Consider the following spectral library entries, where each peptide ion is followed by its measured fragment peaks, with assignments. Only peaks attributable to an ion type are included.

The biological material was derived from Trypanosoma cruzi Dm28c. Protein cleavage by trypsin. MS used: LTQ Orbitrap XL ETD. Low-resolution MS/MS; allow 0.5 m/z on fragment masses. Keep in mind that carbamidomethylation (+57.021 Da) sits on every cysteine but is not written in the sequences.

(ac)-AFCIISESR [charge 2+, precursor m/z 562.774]
261.10 : 5 b2;
262.10 : 23 y2;
373.15 : 6 y3-H2O;
391.18 : 33 y3;
392.29 : 5 y3 isotope;
421.14 : 13 b3;
432.63 : 9 y7^2;
460.21 : 18 y4-H2O;
478.25 : 100 y4;
479.27 : 12 y4 isotope;
497.23 : 11 y8-H2O^2;
506.41 : 49 y8^2;
534.28 : 53 b4;
535.33 : 19 b4 isotope;
573.37 : 15 y5-H2O;
591.34 : 66 y5;
592.33 : 12 y5 isotope;
647.33 : 85 b5;
648.33 : 15 b5 isotope;
704.35 : 27 y6;
705.33 : 7 y6 isotope;
716.40 : 5 b6-H2O;
734.27 : 30 b6;
735.43 : 9 b6 isotope;
845.36 : 22 b7-H2O;
864.48 : 12 y7
Estimated confidence: 0.99

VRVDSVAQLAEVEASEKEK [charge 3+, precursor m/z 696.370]
404.27 : 14 y3;
428.46 : 24 b8^2;
460.32 : 16 y8^2;
520.48 : 17 b10^2;
533.42 : 20 y4;
560.46 : 26 y10^2;
584.89 : 25 b11^2;
617.29 : 14 y11^2;
620.33 : 53 y5;
621.29 : 14 y5 isotope;
656.35 : 72 b6;
657.46 : 19 b6 isotope;
727.42 : 43 b7;
728.46 : 15 b7 isotope;
809.49 : 15 y15^2;
820.44 : 100 y7;
821.45 : 54 y7 isotope;
855.42 : 99 b8;
856.44 : 60 b8 isotope;
919.49 : 76 y8;
920.58 : 37 y8 isotope;
968.60 : 34 b9;
1039.62 : 17 b10;
1048.48 : 62 y9;
1049.56 : 29 y9 isotope;
1119.56 : 55 y10;
1120.52 : 30 y10 isotope;
1168.53 : 42 b11;
1169.67 : 18 b11 isotope;
1232.58 : 15 y11
Estimated confidence: 0.99

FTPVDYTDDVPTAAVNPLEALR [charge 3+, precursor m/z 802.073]
560.45 : 11 b5;
626.53 : 69 y12^2;
698.49 : 59 y6;
699.38 : 35 y6 isotope;
703.05 : 86 b13-H2O^2;
712.09 : 15 b13^2;
723.31 : 16 b6;
733.36 : 10 y14^2;
738.61 : 31 b14-H2O^2;
747.52 : 64 b14^2;
812.48 : 100 y7;
813.44 : 52 y7 isotope;
894.52 : 11 y8-NH3;
911.49 : 40 y8;
912.52 : 22 y8 isotope;
939.45 : 10 b8;
965.51 : 8 y9-NH3;
982.66 : 20 y9;
983.66 : 10 y9 isotope;
1054.61 : 10 b9;
1078.95 : 16 y20^2;
1115.77 : 34 b21^2;
1153.50 : 61 b10;
1154.44 : 36 b10 isotope;
1251.74 : 9 y12;
1493.66 : 8 b14
Estimated confidence: 0.99